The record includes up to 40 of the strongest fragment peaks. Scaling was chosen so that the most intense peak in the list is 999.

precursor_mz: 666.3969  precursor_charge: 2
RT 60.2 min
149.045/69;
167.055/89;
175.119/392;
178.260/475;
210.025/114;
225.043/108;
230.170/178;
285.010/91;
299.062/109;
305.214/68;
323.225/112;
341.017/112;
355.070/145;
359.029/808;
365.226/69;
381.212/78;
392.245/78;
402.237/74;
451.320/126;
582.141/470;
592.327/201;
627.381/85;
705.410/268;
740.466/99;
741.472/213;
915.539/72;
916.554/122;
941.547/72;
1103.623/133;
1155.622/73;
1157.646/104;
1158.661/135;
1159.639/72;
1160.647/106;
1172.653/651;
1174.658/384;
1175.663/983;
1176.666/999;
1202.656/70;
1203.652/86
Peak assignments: 175.12 (y1), 627.38 (y5), 740.47 (y6), 392.25 (b1), 592.33 (b3), 705.41 (b4), 915.54 (b6), 305.21 (tag ion)
Leading candidate: [+304.2071]-SAELPILER (prob. 90%)
Modified residues: a TMTpro tag on the N-terminus; Chemical formula: C53[13C]7H103N13[15N]2O18; Precursor error: +0.9 ppm; Bonds covered: 5 of 8; Protein match: Threonine--tRNA ligase, mitochondrial (Tars2, Q3UQ84); Protein positions: 180-188; Protein's organism: Mus musculus; Residues whose order the peaks leave open: A2-E3, P5-I6, L7-E8

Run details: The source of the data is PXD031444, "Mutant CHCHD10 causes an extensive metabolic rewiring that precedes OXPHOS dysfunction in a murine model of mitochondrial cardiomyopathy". Sample from Mus musculus. Sample details: material: heart. Digestion of the proteins employed trypsin. Spectra were acquired by HCD fragmentation; the instrument was Orbitrap Fusion Lumos.